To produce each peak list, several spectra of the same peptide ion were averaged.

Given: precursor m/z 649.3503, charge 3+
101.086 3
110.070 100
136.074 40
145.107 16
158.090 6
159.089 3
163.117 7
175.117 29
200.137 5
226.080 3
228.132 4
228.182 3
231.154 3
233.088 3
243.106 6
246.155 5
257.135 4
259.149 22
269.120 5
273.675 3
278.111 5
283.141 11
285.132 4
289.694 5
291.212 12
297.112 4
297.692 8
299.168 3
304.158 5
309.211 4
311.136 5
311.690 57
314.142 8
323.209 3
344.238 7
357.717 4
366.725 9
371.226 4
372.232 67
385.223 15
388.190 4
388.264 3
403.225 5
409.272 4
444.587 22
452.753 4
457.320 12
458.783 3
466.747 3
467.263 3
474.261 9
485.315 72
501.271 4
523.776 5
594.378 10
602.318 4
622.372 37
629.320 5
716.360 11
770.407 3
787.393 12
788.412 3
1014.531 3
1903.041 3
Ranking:
1. [+144.1021]-NIIHFYNLANQAVER [99%]
Modified residues: an iTRAQ 4-plex tag on the N-terminus; Molecular formula: C85[13C]3H136N25[15N]O24; Theoretical neutral mass: 1945.0292 Da; Share of listed intensity explained: 79%; Protein match: V-type proton ATPase catalytic subunit A (VHA-A, O23654); Order taken from the database: Y6-N7
Fragment ions: 110.070 (H immonium), 136.074 (Y immonium), 145.107 (cleaved tag), 158.090 (y1-NH3), 175.117 (y1), 200.137 (int. NL-CO), 228.132 (int. NL), 231.154 (a1), 243.106 (int. NQ), 257.135 (int. HF-CO), 259.149 (b1), 278.111 (int. YN), 283.141 (int. FY-CO), 285.132 (int. HF), 299.168 (int. NLA), 304.158 (y2), 311.136 (int. FY), 311.690 (b4^2), 314.142 (int. ANQ), 344.238 (a2), 372.232 (b2), 385.223 (b5^2), 403.225 (y3), 457.320 (a3), 474.261 (y4), 485.315 (b3), 523.776 (b7^2), 594.378 (a4), 602.318 (y5), 622.372 (b4), 716.360 (y6), 787.393 (y7)

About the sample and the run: The material is from Arabidopsis thaliana. Frag. method: HCD.